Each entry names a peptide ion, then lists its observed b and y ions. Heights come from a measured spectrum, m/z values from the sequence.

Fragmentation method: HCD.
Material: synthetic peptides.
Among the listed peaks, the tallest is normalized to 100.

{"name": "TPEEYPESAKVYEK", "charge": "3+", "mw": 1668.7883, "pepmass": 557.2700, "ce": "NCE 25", "peak_list": [[1213.610,3,"y10"],[1050.547,23,"y9"],[1004.421,4,"b9"],[953.494,6,"y8"],[933.384,1,"b8"],[846.352,8,"b7"],[824.451,19,"y7"],[784.878,50,"y13++"],[762.349,8,"b13++"],[736.351,100,"y12++"],[717.309,1,"b6"],[697.827,4,"b12++"],[671.830,45,"y11++"],[666.382,9,"y5"],[620.256,23,"b5"],[616.296,5,"b11++"],[607.309,62,"y10++"],[566.761,1,"b10++"],[538.287,13,"y4"],[525.777,93,"y9++"],[477.251,3,"y8++"],[457.193,12,"b4"],[439.219,8,"y3"],[412.729,32,"y7++"],[369.213,3,"y6++"],[333.695,4,"y5++"],[328.150,10,"b3"],[276.155,3,"y2"],[199.108,36,"b2"],[147.113,17,"y1"]]}

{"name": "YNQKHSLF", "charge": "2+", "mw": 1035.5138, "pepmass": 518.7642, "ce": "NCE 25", "peak_list": [[873.458,14,"y7"],[871.442,9,"b7"],[759.415,26,"y6"],[758.358,20,"b6"],[671.326,4,"b5"],[631.356,16,"y5"],[534.267,3,"b4"],[503.261,11,"y4"],[437.233,36,"y7++"],[436.225,100,"b7++"],[406.172,6,"b3"],[379.683,23,"b6++"],[366.202,3,"y3"],[336.167,2,"b5++"],[279.170,13,"y2"],[278.114,23,"b2"],[166.086,21,"y1"]]}

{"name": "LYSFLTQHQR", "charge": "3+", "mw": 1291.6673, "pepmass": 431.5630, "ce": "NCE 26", "peak_list": [[1016.527,3,"y8"],[929.495,7,"y7"],[782.427,38,"y6"],[669.343,67,"y5"],[590.299,33,"y9++"],[568.295,25,"y4"],[511.255,1,"b4"],[508.767,100,"y8++"],[495.756,1,"b8++"],[465.251,25,"y7++"],[440.236,27,"y3"],[391.717,33,"y6++"],[364.187,2,"b3"],[335.175,14,"y5++"],[303.178,17,"y2"],[284.651,2,"y4++"],[277.155,14,"b2"],[220.622,1,"y3++"],[175.119,8,"y1"]]}

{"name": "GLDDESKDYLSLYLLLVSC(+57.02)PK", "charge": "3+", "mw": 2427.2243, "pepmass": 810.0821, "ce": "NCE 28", "peak_list": [[1612.774,4,"b14"],[1499.690,12,"b13"],[1336.627,26,"b12"],[1292.728,4,"y11"],[1223.543,16,"b11"],[1136.511,12,"b10"],[1092.612,19,"y9"],[1023.427,9,"b9"],[1013.025,3,"b18++"],[969.509,3,"b17++"],[929.549,33,"y8"],[919.975,7,"b16++"],[863.433,22,"b15++"],[860.363,4,"b8"],[816.465,77,"y7"],[806.891,37,"b14++"],[750.349,57,"b13++"],[745.336,3,"b7"],[703.381,100,"y6"],[668.817,21,"b12++"],[617.241,2,"b6"],[612.275,15,"b11++"],[590.297,89,"y5"],[568.759,3,"b10++"],[530.209,3,"b5"],[491.228,59,"y4"],[465.278,2,"y8++"],[408.736,1,"y7++"],[404.196,86,"y3"],[401.167,2,"b4"],[286.140,3,"b3"],[244.166,33,"y2"],[171.113,4,"b2"],[147.113,6,"y1"]]}

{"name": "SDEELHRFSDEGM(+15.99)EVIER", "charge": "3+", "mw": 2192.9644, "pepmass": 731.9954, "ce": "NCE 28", "peak_list": [[996.460,29,"y16++"],[978.456,16,"y8"],[931.939,30,"y15++"],[867.417,42,"y14++"],[867.396,42,"b7"],[810.875,100,"y13++"],[792.392,20,"y6"],[775.315,19,"b13++"],[742.346,46,"y12++"],[701.797,18,"b12++"],[673.286,45,"b11++"],[608.765,49,"b10++"],[551.252,19,"b9++"],[516.314,13,"y4"],[461.151,35,"b4"],[434.201,23,"b7++"],[417.246,23,"y3"],[332.109,31,"b3"],[203.066,26,"b2"],[175.119,39,"y1"]]}

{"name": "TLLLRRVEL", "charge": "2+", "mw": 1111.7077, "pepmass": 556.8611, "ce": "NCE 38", "peak_list": [[898.583,5,"y7"],[785.499,4,"y6"],[753.509,1,"b6"],[672.415,4,"y5"],[597.408,5,"b5"],[516.314,14,"y4"],[506.337,10,"y8++"],[491.314,33,"b8++"],[449.795,15,"y7++"],[426.793,6,"b7++"],[393.253,9,"y6++"],[377.258,27,"b6++"],[336.711,4,"y5++"],[328.223,15,"b3"],[261.145,2,"y2"],[215.139,100,"b2"],[132.102,33,"y1"]]}

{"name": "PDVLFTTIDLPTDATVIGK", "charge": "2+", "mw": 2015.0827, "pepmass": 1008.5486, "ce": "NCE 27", "peak_list": [[1591.858,19,"y15"],[1444.789,46,"y14"],[1343.742,37,"y13"],[1242.694,32,"y12"],[1129.610,68,"y11"],[1115.598,28,"b10"],[1014.583,40,"y10"],[1002.514,29,"b9"],[960.022,10,"y18++"],[902.509,45,"y17++"],[901.499,100,"y9"],[887.487,17,"b8"],[774.403,11,"b7"],[703.398,4,"y7"],[673.356,17,"b6"],[588.372,16,"y6"],[572.308,35,"b5"],[517.334,9,"y5"],[425.239,38,"b4"],[416.287,13,"y4"],[317.218,35,"y3"],[312.155,26,"b3"],[213.087,12,"b2"],[204.134,35,"y2"],[147.113,5,"y1"]]}

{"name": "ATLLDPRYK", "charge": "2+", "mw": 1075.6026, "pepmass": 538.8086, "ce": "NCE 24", "peak_list": [[930.504,2,"b8"],[904.525,12,"y7"],[791.441,23,"y6"],[767.441,1,"b7"],[678.357,24,"y5"],[563.330,100,"y4"],[514.287,21,"b5"],[503.290,21,"y8++"],[466.277,1,"y3"],[452.766,51,"y7++"],[399.260,9,"b4"],[396.224,7,"y6++"],[339.682,1,"y5++"],[310.176,2,"y2"],[286.176,13,"b3"],[282.169,1,"y4++"],[173.092,12,"b2"],[147.113,10,"y1"]]}

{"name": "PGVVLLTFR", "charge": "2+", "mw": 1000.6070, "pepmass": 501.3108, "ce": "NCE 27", "peak_list": [[904.561,74,"y8"],[847.540,34,"y7"],[748.472,100,"y6"],[680.434,1,"b7"],[649.403,100,"y5"],[579.386,7,"b6"],[536.319,56,"y4"],[466.302,19,"b5"],[423.235,26,"y3"],[353.218,40,"b4"],[322.187,5,"y2"],[254.150,74,"b3"],[175.119,4,"y1"],[155.081,57,"b2"]]}

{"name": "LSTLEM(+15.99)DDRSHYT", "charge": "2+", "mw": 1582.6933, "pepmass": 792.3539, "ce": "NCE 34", "peak_list": [[1470.617,4,"y12"],[1383.584,10,"y11"],[1301.579,21,"b11"],[1282.537,15,"y10"],[1169.453,49,"y9"],[1164.520,19,"b10"],[1077.488,10,"b9"],[1040.410,38,"y8"],[893.375,43,"y7"],[778.348,67,"y6"],[735.812,16,"y12++"],[732.825,23,"b12++"],[692.296,23,"y11++"],[691.333,4,"b6"],[663.321,100,"y5"],[651.293,47,"b11++"],[641.772,24,"y10++"],[585.230,10,"y9++"],[582.764,3,"b10++"],[544.298,6,"b5"],[520.709,6,"y8++"],[507.220,10,"y4"],[447.191,3,"y7++"],[420.188,16,"y3"],[415.255,8,"b4"],[302.171,49,"b3"],[283.129,58,"y2"],[201.123,47,"b2"],[120.066,5,"y1"]]}

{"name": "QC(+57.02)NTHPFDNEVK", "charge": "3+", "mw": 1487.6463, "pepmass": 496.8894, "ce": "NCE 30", "peak_list": [[985.474,2,"y8"],[848.415,100,"y7"],[751.362,29,"y6"],[680.801,20,"y11++"],[604.294,20,"y5"],[600.786,51,"y10++"],[543.764,17,"y9++"],[504.187,2,"b4"],[493.241,20,"y8++"],[489.267,19,"y4"],[424.711,94,"y7++"],[375.224,2,"y3"],[289.096,2,"b2"],[246.181,51,"y2"],[147.113,48,"y1"]]}

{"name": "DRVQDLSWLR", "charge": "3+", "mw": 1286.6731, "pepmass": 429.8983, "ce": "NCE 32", "peak_list": [[814.405,2,"b7"],[789.425,4,"y6"],[727.373,7,"b6"],[674.398,6,"y5"],[614.289,100,"b5"],[561.314,84,"y4"],[499.262,20,"b4"],[474.282,35,"y3"],[371.204,13,"b3"],[307.648,4,"b5++"],[288.203,22,"y2"],[281.161,2,"y4++"],[272.135,13,"b2"],[250.135,2,"b4++"],[237.645,1,"y3++"],[175.119,36,"y1"]]}

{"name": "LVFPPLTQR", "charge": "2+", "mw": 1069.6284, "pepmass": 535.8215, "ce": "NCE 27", "peak_list": [[957.552,2,"y8"],[858.483,40,"y7"],[711.415,82,"y6"],[614.362,49,"y5"],[517.309,1,"y4"],[479.279,1,"y8++"],[457.281,1,"b4"],[429.745,49,"y7++"],[404.225,2,"y3"],[360.228,8,"b3"],[356.211,100,"y6++"],[307.685,7,"y5++"],[303.178,1,"y2"],[213.160,41,"b2"],[175.119,1,"y1"]]}

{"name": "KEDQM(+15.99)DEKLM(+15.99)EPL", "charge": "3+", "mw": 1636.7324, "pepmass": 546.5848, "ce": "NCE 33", "peak_list": [[1133.514,1,"b9"],[1020.430,2,"b8"],[892.335,9,"b7"],[763.293,8,"b6"],[753.826,1,"b12++"],[746.412,1,"y6"],[705.300,18,"b11++"],[648.266,3,"b5"],[640.779,13,"b10++"],[633.291,2,"y10++"],[567.261,14,"b9++"],[510.719,2,"b8++"],[501.230,9,"b4"],[446.671,1,"b7++"],[382.150,1,"b6++"],[373.172,10,"b3"],[358.197,1,"y3"],[324.637,4,"b5++"],[258.145,3,"b2"],[251.119,1,"b4++"],[229.155,100,"y2"],[132.102,10,"y1"]]}